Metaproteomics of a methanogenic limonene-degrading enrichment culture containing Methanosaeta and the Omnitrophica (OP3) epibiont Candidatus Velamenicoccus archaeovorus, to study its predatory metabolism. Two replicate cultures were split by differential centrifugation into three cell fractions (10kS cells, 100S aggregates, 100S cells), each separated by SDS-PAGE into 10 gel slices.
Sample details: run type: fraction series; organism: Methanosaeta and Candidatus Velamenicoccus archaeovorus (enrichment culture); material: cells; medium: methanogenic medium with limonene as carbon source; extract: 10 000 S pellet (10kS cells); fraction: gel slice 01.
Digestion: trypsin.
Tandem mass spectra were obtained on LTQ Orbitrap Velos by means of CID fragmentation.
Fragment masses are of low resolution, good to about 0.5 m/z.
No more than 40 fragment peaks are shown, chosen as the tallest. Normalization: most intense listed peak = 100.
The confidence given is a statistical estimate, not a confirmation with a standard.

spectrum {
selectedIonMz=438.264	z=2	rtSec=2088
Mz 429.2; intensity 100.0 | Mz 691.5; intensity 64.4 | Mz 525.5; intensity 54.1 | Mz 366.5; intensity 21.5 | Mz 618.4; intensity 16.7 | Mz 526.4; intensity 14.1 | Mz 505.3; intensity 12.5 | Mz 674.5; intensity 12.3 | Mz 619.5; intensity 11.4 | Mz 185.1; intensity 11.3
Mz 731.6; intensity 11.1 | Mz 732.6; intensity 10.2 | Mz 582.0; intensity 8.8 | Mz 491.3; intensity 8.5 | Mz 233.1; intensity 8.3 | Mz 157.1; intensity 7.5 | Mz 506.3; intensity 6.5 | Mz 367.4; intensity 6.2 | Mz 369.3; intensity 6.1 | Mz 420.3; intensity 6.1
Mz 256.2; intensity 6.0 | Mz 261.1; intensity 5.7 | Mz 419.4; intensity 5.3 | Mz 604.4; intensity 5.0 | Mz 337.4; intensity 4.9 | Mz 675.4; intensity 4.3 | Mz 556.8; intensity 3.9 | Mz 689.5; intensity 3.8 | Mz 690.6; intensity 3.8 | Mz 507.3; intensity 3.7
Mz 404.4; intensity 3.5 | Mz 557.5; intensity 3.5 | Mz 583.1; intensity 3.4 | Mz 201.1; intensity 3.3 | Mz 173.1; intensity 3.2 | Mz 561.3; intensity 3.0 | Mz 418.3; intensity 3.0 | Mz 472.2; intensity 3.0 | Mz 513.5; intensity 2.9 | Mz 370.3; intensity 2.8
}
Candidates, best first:
1. ALSLSGISK (0.95)
Modifications: none
Elemental formula: C38H70N10O13
Calculated mass: 874.5124 Da
Intensity explained: 46%
Bond coverage: 4 of 8
Observed mass: 874.513 Da
Residues the ladder does not order: A1-L2, G6-K9
Assignments: prec-18^2 = 429.2 | y7 = 691.5 | y7-17 = 674.5 | b2 = 185.1 | y5 = 491.3 | a2 = 157.1 | y6 = 604.4 | y7-17 iso1 = 675.4 | y4 = 404.4 | b5 = 472.2